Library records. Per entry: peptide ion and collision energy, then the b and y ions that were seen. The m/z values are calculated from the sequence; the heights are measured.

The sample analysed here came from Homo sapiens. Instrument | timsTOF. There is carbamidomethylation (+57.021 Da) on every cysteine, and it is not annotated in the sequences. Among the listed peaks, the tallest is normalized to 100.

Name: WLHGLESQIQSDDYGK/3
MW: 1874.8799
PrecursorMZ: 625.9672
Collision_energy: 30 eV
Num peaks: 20
368.692 42 b6++
406.675 29 y7++
412.208 47 b7++
437.230 26 b3
476.238 58 b8++
482.225 17 y4
532.780 41 b9++
596.809 23 b10++
597.251 25 y5
607.335 25 b5
635.283 22 y11++
640.325 27 b11++
684.284 100 y6
736.378 24 b6
788.866 28 y14++
812.342 73 y7
823.410 18 b7
925.426 16 y8
951.468 17 b8
1064.552 14 b9

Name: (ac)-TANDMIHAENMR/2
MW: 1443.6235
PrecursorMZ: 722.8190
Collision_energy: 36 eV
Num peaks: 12
444.173 38 b4
549.245 42 y4
575.213 31 b5
620.282 70 y5
688.297 36 b6
757.341 36 y6
825.356 36 b7
870.425 24 y7
1001.466 42 y8
1116.492 35 y9
1230.535 100 y10
1270.519 43 b11

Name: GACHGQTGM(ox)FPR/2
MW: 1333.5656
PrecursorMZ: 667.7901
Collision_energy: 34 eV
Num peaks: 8
272.172 43 y2
289.096 100 b3
426.155 57 b4
483.177 97 b5
611.235 89 b6
724.345 61 y6
852.403 78 y7
909.425 81 y8

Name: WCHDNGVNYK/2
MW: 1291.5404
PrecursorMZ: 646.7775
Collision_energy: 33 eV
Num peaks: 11
310.176 77 y2
347.117 71 b2
424.219 40 y3
484.176 93 b3
694.352 32 y6
809.379 100 y7
869.336 28 b7
946.438 57 y8
983.379 54 b8
1106.468 35 y9
1146.442 55 b9

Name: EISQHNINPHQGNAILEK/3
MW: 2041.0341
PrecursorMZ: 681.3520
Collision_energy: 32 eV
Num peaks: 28
276.155 28 y2
389.239 30 y3
502.324 20 y4
505.275 54 y9++
517.257 19 b9++
553.801 49 y10++
585.786 51 b10++
595.283 32 b5
610.823 52 y11++
649.815 26 b11++
667.365 39 y12++
687.404 16 y6
709.326 16 b6
724.386 40 y13++
735.348 37 b13++
744.425 41 y7
770.866 38 b14++
792.916 60 y14++
822.410 22 b7
827.408 100 b15++
856.945 34 y15++
872.484 27 y8
883.950 41 b16++
900.461 43 y16++
936.453 14 b8
948.472 23 b17++
1009.543 34 y9
1106.595 45 y10

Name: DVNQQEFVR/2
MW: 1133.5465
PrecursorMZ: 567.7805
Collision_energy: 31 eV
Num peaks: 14
215.103 8 b2
274.187 14 y2
329.146 14 b3
421.256 33 y3
457.204 11 b4
550.298 50 y4
585.263 1 b5
678.357 100 y5
714.305 1 b6
806.416 55 y6
861.374 2 b7
920.458 66 y7
960.442 2 b8
1019.527 1 y8